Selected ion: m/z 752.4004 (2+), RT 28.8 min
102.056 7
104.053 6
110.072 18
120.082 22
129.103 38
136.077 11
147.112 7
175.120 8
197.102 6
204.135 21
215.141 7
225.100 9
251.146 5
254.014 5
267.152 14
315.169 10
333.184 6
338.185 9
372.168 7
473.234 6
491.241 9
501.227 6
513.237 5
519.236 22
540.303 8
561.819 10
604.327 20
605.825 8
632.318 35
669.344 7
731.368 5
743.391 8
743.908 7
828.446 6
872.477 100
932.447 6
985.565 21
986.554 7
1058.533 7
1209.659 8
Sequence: FFSHLPVTELEGK
Confidence: very high
PTMs: none
Chemical formula: C71H106N16O20
Calculated monoisotopic mass: 1502.7769 Da
Error: +6.2 ppm
Matched intensity: 83%
Bonds covered: 9 of 12
Source protein: Chorismate dehydratase (mqnA, A0A1M6J657)
Residues: 85-97
Specificity: one end was not made by the enzyme
Residues whose order the peaks leave open: P6-V7, T8-E9
Peak assignments: 147.112 -> y1, 204.135 -> y2, 333.184 -> y3, 872.477 -> y8, 985.565 -> y9, 561.819 -> y10++, 1209.659 -> y11, 519.236 -> b4, 632.318 -> b5, 828.446 -> b7, 1058.533 -> b9, 129.103 -> y1-H2O, 315.169 -> y3-H2O, 501.227 -> b4-H2O, 267.152 -> a2, 491.241 -> a4, 604.327 -> a5, 743.391 -> prec-H2O++, 197.102 -> int. SH-CO, 225.100 -> int. SH, 338.185 -> int. SHL, 372.168 -> int. FSH, 540.303 -> int. PVTEL, 102.056 -> imm(E), 110.072 -> imm(H), 120.082 -> imm(F)

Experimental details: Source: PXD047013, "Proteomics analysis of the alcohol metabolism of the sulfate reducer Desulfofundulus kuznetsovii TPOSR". The material is from Desulfofundulus sp. TPOSR. The sample: strain: TPOSR (DSM 110707); genome: GCF_011393055.1; material: cells; time: mid-exponential phase. The digesting enzyme was trypsin. Measured on Orbitrap Exploris 480 (HCD).